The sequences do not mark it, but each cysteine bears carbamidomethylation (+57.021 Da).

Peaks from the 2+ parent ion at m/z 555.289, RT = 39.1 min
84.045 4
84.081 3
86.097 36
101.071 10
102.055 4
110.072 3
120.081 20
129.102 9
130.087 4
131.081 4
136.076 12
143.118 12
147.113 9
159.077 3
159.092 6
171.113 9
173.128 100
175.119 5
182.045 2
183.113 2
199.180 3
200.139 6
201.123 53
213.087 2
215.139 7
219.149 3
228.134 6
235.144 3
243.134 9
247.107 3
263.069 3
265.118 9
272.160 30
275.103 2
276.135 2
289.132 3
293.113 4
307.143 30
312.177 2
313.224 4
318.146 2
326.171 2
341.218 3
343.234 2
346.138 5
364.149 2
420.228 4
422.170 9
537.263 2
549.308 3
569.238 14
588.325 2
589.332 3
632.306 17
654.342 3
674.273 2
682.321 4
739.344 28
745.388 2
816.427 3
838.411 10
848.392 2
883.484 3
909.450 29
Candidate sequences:
1) TVAVGIFDCK: almost certain
Molecular formula: C49H80N12O15S
Theoretical neutral mass: 1108.5587 Da
Protein match: Peptidase C45 hydrolase domain-containing protein (PSYICH_LOCUS11954, A0A9P0DAF0)
Protein positions: 355-364
Observed mass: 1108.563 Da
Order taken from the database: T1-V2
Matched peaks:
173.128  a(2)
201.123  b(2)
86.097  L/I immonium
307.143  y(2)
272.160  b(3)
909.450  y(8)
739.344  y(6)
120.081  F immonium
569.238  y(4)
143.118  int. VA-CO
838.411  y(7)
171.113  int. VA
129.102  y(1)-H2O
422.170  y(3)
147.113  y(1)
228.134  int. AVG
682.321  y(5)
130.087  y(1)-NH3
84.081  K-NH3 immonium
289.132  y(2)-H2O
341.218  int. AVGI
183.113  b(2)-H2O

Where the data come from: The sample analysed here came from Psylliodes chrysocephalus. The sample: material: whole body, adult females (pool of 4). Peptides were produced with trypsin as the protease. The measurements used Q Exactive as the mass spectrometer and HCD for fragmentation.